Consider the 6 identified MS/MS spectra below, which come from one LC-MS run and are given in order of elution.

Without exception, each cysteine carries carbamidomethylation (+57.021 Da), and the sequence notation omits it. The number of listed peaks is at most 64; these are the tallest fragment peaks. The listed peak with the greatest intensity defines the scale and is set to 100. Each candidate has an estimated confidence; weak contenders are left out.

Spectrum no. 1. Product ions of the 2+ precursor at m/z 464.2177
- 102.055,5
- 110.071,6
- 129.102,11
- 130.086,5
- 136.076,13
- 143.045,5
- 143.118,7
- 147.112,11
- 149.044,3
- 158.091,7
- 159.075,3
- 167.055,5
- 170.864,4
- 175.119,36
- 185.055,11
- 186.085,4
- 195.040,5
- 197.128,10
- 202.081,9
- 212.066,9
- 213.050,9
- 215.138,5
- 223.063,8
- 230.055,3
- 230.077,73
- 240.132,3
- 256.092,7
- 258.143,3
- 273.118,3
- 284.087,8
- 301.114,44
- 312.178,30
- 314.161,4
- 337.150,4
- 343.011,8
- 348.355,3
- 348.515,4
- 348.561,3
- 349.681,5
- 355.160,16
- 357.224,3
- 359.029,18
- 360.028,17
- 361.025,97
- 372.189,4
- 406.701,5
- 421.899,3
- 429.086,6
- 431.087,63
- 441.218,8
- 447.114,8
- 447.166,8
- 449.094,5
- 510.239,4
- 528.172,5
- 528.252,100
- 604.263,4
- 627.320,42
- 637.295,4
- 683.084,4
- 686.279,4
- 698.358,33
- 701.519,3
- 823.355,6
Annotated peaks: 175.119 [y1], 312.178 [y2], 441.218 [y3], 528.252 [y4], 627.320 [y5], 314.161 [y5^2], 698.358 [y6], 349.681 [y6^2], 406.701 [y7^2], 230.077 [b2], 301.114 [b3], 158.091 [y1-NH3], 510.239 [y4-H2O], 212.066 [b2-H2O], 213.050 [b2-NH3], 284.087 [b3-NH3], 202.081 [a2], 273.118 [a3], 186.085 [int. NA], 240.132 [int. AVS-H2O], 258.143 [int. AVS], 372.189 [int. NAVS], 102.055 [immonium E], 110.071 [immonium H]
Suggested sequence: DNAVSEHR
ID confidence: 99%
Residues whose order the peaks leave open: none

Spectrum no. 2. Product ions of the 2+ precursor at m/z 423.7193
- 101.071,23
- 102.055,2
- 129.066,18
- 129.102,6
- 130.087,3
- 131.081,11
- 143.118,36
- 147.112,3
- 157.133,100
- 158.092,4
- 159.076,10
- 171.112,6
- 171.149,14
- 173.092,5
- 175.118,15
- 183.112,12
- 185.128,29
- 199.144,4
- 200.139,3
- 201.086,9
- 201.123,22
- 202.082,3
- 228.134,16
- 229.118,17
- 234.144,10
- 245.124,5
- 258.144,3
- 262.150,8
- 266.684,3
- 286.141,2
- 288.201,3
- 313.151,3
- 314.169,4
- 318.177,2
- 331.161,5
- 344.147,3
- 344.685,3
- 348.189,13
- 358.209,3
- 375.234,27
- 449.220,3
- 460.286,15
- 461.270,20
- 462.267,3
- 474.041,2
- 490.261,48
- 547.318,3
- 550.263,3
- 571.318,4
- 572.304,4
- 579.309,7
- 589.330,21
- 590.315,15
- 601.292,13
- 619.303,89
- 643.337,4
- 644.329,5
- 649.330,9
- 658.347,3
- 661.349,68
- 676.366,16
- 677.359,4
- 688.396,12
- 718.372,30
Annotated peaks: 175.118 [y1], 262.150 [y2], 375.234 [y3], 490.261 [y4], 619.303 [y5], 718.372 [y6], 129.066 [b2], 228.134 [b3], 158.092 [y1-NH3], 245.124 [y2-NH3], 358.209 [y3-NH3], 601.292 [y5-H2O], 101.071 [a2], 200.139 [a3], 344.147 [int. VED], 102.055 [immonium E]
Suggested sequence: GAVEDLSR
ID confidence: 99%
Residues whose order the peaks leave open: G1-A2
Probable second peptide in the scan: VVVTMNGK (2+), giving 147.112 [y1], 199.144 [b2], 318.177 [y3], 449.220 [y4], 550.263 [y5], 649.330 [y6]

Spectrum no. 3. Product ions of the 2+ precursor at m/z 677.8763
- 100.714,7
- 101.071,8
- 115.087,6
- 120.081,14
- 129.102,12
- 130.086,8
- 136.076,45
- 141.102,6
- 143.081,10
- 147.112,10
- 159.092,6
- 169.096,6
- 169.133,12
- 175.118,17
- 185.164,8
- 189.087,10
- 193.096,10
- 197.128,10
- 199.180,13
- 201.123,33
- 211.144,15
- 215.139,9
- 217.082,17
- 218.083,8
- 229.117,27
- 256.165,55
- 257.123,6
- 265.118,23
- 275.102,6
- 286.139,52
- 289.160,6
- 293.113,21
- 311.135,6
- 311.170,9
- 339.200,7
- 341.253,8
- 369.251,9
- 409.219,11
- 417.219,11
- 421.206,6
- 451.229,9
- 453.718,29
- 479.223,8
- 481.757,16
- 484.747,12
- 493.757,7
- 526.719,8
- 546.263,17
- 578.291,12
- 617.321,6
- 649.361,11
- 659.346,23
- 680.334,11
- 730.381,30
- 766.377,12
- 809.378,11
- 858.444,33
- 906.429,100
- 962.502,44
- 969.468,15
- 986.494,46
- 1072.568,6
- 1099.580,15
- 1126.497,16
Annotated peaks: 175.118 [y1], 289.160 [y2], 417.219 [y3], 546.263 [y4], 659.346 [y5], 730.381 [y6], 858.444 [y7], 986.494 [y8], 493.757 [y8^2], 1099.580 [y9], 143.081 [b2], 256.165 [b3], 369.251 [b4], 421.206 [y7-NH3^2], 969.468 [y8-NH3], 484.747 [y8-H2O^2], 115.087 [a2], 341.253 [a4], 101.071 [immonium Q]
Suggested sequence: AALIQQALEQNR
ID confidence: 99%
Residues whose order the peaks leave open: none
Probable second peptide in the scan: DIGYPEGVDAYR (2+), giving 229.117 [b2], 286.139 [b3], 409.219 [y3], 680.334 [y6], 809.378 [y7], 906.429 [y8]

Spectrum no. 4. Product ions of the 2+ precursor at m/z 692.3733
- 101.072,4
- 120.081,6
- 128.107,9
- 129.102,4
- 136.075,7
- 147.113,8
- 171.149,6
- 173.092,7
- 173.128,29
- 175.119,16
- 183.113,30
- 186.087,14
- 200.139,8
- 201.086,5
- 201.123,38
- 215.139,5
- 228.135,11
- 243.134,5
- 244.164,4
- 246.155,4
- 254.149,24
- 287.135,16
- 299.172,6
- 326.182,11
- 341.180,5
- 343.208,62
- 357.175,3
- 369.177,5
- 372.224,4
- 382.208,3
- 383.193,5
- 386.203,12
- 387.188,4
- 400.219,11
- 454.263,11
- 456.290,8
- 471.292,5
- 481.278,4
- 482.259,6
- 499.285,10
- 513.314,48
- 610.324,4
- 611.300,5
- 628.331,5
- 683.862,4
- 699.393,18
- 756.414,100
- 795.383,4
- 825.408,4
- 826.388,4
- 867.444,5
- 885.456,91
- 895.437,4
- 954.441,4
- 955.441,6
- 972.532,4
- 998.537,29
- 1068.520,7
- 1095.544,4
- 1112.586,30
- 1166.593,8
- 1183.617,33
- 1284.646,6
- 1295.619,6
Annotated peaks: 175.119 [y1], 246.155 [y2], 343.208 [y3], 456.290 [y4], 513.314 [y5], 699.393 [y6], 756.414 [y7], 885.456 [y8], 998.537 [y9], 1112.586 [y10], 1183.617 [y11], 201.123 [b2], 386.203 [b4], 499.285 [b5], 628.331 [b6], 326.182 [y3-NH3], 867.444 [y8-H2O], 1166.593 [y11-NH3], 183.113 [b2-H2O], 254.149 [b3-H2O], 369.177 [b4-NH3], 481.278 [b5-H2O], 482.259 [b5-NH3], 610.324 [b6-H2O], 611.300 [b6-NH3], 173.128 [a2], 244.164 [a3], 471.292 [a5], 683.862 [prec-NH3^2], 173.092 [int. TA], 186.087 [int. AN], 200.139 [int. NL-CO], 215.139 [int. LE-CO], 228.135 [int. NL], 243.134 [int. LE], 287.135 [int. TAN], 299.172 [int. ANL], 357.175 [int. NLE], 400.219 [int. TANL]
Suggested sequence: VTANLEGWGLPAR
ID confidence: 99%
Residues whose order the peaks leave open: V1-T2

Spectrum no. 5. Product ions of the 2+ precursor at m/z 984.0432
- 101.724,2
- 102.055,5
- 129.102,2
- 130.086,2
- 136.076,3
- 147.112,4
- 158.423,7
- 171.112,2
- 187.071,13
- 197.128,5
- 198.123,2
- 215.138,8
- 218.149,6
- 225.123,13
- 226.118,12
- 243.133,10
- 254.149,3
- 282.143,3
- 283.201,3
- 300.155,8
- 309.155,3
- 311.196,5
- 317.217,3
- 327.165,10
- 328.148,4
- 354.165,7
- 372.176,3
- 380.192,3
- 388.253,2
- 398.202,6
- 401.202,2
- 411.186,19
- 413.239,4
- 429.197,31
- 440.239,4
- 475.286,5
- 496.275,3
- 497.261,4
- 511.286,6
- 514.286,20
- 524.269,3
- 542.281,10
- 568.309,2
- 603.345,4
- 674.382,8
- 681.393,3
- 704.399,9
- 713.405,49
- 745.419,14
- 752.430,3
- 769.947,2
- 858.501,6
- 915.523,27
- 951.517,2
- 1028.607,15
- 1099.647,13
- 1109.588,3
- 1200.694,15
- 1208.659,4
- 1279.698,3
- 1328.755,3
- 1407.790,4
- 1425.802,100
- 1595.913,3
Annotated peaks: 147.112 [y1], 218.149 [y2], 317.217 [y3], 388.253 [y4], 475.286 [y5], 603.345 [y6], 674.382 [y7], 745.419 [y8], 858.501 [y9], 915.523 [y10], 1028.607 [y11], 1099.647 [y12], 1200.694 [y13], 1328.755 [y14], 1425.802 [y15], 713.405 [y15^2], 769.947 [y16^2], 1595.913 [y17], 243.133 [b2], 372.176 [b3], 429.197 [b4], 542.281 [b5], 1109.588 [b11], 129.102 [y1-H2O], 130.086 [y1-NH3], 1407.790 [y15-H2O], 704.399 [y15-H2O^2], 225.123 [b2-H2O], 354.165 [b3-H2O], 411.186 [b4-H2O], 524.269 [b5-H2O], 102.055 [a1], 215.138 [a2], 401.202 [a4], 514.286 [a5], 171.112 [int. GL], 187.071 [int. EG], 198.123 [int. PQ-CO], 226.118 [int. PQ], 282.143 [int. IEG-H2O], 300.155 [int. IEG], 309.155 [int. PQT-H2O], 327.165 [int. PQT], 398.202 [int. PQTA], 413.239 [int. IEGL], 511.286 [int. PQTAL], 568.309 [int. PQTALG]
Suggested sequence: EIEGLPQTALGLAAQSAVAK
ID confidence: 99%
Residues whose order the peaks leave open: E1-I2

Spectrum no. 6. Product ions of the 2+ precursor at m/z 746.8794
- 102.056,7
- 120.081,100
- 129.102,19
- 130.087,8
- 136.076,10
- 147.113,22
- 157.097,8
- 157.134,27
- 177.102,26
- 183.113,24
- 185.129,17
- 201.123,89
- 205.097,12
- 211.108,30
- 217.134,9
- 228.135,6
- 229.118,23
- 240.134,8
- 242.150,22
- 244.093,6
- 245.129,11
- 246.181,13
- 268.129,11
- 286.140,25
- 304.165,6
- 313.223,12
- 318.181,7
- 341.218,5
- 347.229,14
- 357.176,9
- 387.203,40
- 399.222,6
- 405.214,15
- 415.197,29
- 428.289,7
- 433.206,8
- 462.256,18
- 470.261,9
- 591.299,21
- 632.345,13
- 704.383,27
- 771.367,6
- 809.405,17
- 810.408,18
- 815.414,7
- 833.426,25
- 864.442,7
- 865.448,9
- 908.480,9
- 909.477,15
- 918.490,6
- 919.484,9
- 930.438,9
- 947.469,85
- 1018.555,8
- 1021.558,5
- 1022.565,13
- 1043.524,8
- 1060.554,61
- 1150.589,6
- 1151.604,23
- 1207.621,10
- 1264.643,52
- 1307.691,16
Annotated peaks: 147.113 [y1], 246.181 [y2], 347.229 [y3], 462.256 [y4], 591.299 [y5], 704.383 [y6], 833.426 [y7], 947.469 [y8], 1060.554 [y9], 1207.621 [y10], 1264.643 [y11], 229.118 [b2], 286.140 [b3], 433.206 [b4], 129.102 [y1-H2O], 130.087 [y1-NH3], 815.414 [y7-H2O], 930.438 [y8-NH3], 1043.524 [y9-NH3], 211.108 [b2-H2O], 268.129 [b3-H2O], 415.197 [b4-H2O], 771.367 [b7-H2O], 102.056 [a1], 201.123 [a2], 405.214 [a4], 157.097 [int. VG], 177.102 [int. GF-CO], 205.097 [int. GF], 228.135 [int. LN], 244.093 [int. NE], 304.165 [int. VGF], 318.181 [int. GFL], 357.176 [int. LNE], 470.261 [int. LNEL], 120.081 [immonium F]
Suggested sequence: EVGFLNELEDTVK
ID confidence: 99%
Residues whose order the peaks leave open: E1-V2

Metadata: Source organism: Marchantia polymorpha. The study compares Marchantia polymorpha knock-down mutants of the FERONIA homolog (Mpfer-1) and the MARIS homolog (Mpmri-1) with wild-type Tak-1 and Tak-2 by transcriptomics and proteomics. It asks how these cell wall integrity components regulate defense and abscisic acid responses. Sample conditions: run type: fraction series; material: thallus with rhizoids; pooled conditions: Tak-1, Tak-2, Mpfer-1, Mpmri-1; extract: strong cation exchange fractionation; fraction: SCX fraction 5. The proteins had been digested by trypsin. Measured on Q Exactive Plus (HCD).